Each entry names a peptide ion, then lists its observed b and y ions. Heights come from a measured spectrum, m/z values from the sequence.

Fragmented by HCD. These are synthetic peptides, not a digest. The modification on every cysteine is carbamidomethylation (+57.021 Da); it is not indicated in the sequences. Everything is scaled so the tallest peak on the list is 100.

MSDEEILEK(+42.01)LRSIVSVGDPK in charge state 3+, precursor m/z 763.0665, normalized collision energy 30
147.113=4 [y1+]
219.080=14 [b2+]
244.166=100 [y2+]
334.107=9 [b3+]
416.214=4 [y4+]
463.149=7 [b4+]
515.282=2 [y5+]
529.304=3 [y10++]
585.846=4 [y11++]
592.192=10 [b5+]
602.314=7 [y6+]
670.898=9 [y12++]
693.850=1 [b11++]
701.383=5 [y7+]
705.276=6 [b6+]
735.420=21 [y13++]
737.366=1 [b12++]
791.962=42 [y14++]
848.504=32 [y15++]
901.499=3 [y9+]
913.025=20 [y16++]
977.546=11 [y17++]
1035.060=26 [y18++]
1078.576=26 [y19++]
1582.916=3 [y14+]

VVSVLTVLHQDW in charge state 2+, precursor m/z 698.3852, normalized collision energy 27
199.144=60 [b2+]
205.097=16 [y1+]
286.176=26 [b3+]
320.124=5 [y2+]
385.245=11 [b4+]
448.183=7 [y3+]
498.329=8 [b5+]
506.267=5 [y8++]
585.242=34 [y4+]
599.376=2 [b6+]
648.851=1 [y11++]
698.326=35 [y5+]
698.445=10 [b7+]
797.394=21 [y6+]
811.529=2 [b8+]
898.442=70 [y7+]
948.588=3 [b9+]
1011.526=68 [y8+]
1076.646=3 [b10+]
1110.594=16 [y9+]
1191.673=11 [b11+]
1197.626=100 [y10+]
1296.695=4 [y11+]

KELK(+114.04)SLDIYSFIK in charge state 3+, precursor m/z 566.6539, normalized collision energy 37
147.113=37 [y1+]
258.145=9 [b2+]
260.197=35 [y2+]
371.229=26 [b3+]
407.265=34 [y3+]
464.759=4 [b7++]
494.297=49 [y4+]
613.367=16 [b4+]
657.361=100 [y5+]
700.399=22 [b5+]
770.445=31 [y6+]
813.483=5 [b6+]
885.472=61 [y7+]
928.510=36 [b7+]
998.556=9 [y8+]
1041.594=6 [b8+]
1085.588=8 [y9+]

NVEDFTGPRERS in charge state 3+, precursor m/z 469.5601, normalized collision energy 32
214.119=5 [b2+]
262.151=3 [y2+]
351.188=9 [y6++]
391.194=1 [y3+]
401.712=10 [y7++]
475.246=44 [y8++]
532.760=39 [y9++]
597.281=100 [y10++]
646.815=9 [y11++]